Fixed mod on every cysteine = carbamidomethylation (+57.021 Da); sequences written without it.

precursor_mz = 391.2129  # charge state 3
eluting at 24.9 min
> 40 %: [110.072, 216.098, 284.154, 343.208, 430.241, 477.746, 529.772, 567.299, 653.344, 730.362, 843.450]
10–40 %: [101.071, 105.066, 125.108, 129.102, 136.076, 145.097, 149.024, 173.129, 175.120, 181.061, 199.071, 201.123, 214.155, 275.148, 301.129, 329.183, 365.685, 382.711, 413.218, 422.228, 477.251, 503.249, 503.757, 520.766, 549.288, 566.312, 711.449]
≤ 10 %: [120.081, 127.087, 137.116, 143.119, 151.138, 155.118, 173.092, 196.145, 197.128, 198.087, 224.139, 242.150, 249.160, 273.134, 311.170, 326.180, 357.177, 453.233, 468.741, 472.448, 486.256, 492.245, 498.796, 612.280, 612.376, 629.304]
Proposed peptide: LSQLYHSPAR - secure
Mods: none
Error: +2.0 ppm
Matched intensity: 74%
Bond coverage: 8 of 9
Taxon: Homo sapiens
Interpreted peaks:
  175.120 y1
  343.208 y3
  430.241 y4
  567.299 y5
  284.154 y5^2+
  730.362 y6
  365.685 y6^2+
  843.450 y7
  422.228 y7^2+
  486.256 y8^2+
  529.772 y9^2+
  201.123 b2
  329.183 b3
  326.180 y3-NH3
  413.218 y4-NH3
  549.288 y5-H2O
  275.148 y5-H2O^2+
  477.251 y8-H2O^2+
  477.746 y8-NH3^2+
  520.766 y9-H2O^2+
  311.170 b3-H2O
  173.129 a2
  198.087 int(SQ-H2O)
  214.155 int(QL-CO)
  216.098 int(SQ)
  242.150 int(QL)
  273.134 int(YH-CO)
  301.129 int(YH)
  492.245 int(SQLY)
  101.071 imm. Q
  110.072 imm. H
  136.076 imm. Y

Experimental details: The sample analysed here came from Homo sapiens. Sample details: extract: whole proteome; method: triplex SILAC (light/medium/heavy), basic reversed-phase fractionation, Q Exactive; silac mix: light DMSO, medium lenalidomide 1 uM, heavy lenalidomide 10 uM; fraction: 05. MS/MS fragmentation: HCD.